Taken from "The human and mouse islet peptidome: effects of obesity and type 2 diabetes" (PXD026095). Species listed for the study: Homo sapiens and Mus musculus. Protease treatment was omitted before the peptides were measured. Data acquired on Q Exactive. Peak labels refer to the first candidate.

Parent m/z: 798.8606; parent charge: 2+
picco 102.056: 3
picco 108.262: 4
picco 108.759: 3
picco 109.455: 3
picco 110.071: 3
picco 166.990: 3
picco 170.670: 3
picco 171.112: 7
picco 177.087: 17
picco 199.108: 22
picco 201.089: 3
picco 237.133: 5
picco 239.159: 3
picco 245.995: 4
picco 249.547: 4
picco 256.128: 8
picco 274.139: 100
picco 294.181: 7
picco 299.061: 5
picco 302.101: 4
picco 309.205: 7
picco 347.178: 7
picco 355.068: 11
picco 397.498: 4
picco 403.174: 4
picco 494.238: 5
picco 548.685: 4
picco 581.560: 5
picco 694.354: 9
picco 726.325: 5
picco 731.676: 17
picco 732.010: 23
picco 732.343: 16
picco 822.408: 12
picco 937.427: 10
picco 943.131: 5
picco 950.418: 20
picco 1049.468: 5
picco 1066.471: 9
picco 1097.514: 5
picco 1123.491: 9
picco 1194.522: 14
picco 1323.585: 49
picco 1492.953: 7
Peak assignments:
* 102.056 = immonium E
* 110.071 = immonium H
* 171.112 = internal-PT-CO
* 177.087 = y2
* 199.108 = internal-PT
* 237.133 = b2
* 256.128 = y3-H2O
* 274.139 = y3
* 347.178 = b3-H2O
* 494.238 = b4
* 694.354 = b6
* 822.408 = b7
* 937.427 = b8
* 1049.468 = b9-NH3
* 1066.471 = b9
* 1123.491 = b10
* 1194.522 = b11
* 1323.585 = b12
Candidates, best first:
  HVQESLQDEGAEPTG: very high
Modified residues: none
Molecular formula: C65H101N19O28
Theoretical neutral mass: 1595.7063 Da
Intensity explained: 62%
Cleavages seen: 10 of 14
Taxon: Homo sapiens
Order not shown by the fragments: H1-V2, Q3-E4, S5-L6, T14-G15